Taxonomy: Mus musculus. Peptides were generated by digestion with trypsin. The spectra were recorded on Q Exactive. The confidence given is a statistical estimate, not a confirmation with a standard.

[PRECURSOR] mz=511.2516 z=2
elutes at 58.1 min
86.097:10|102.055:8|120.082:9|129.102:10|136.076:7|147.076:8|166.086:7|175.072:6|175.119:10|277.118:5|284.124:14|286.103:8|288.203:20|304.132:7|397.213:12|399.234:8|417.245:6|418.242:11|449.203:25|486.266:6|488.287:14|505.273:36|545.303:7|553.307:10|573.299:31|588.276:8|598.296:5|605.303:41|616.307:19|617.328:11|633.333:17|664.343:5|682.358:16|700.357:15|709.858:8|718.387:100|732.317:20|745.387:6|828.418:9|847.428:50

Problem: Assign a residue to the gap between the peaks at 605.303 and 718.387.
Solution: The difference is 113.084, which corresponds to leucine or isoleucine (L/I), residue mass 113.084.

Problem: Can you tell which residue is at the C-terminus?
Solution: Residue: phenylalanine (F).

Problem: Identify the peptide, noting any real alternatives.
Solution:
- SSELRPGEF 99%

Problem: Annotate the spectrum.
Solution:
m/z 86.097: imm L/I
m/z 102.055: imm E
m/z 120.082: imm F
m/z 147.076: a2
m/z 166.086: y1
m/z 175.072: b2
m/z 277.118: y2-H2O
m/z 284.124: internal-PGE
m/z 286.103: b3-H2O
m/z 399.234: internal-ELR
m/z 449.203: y4
m/z 486.266: internal-SELR
m/z 545.303: a5
m/z 573.299: b5
m/z 588.276: y5-NH3
m/z 605.303: y5
m/z 718.387: y6
m/z 847.428: y7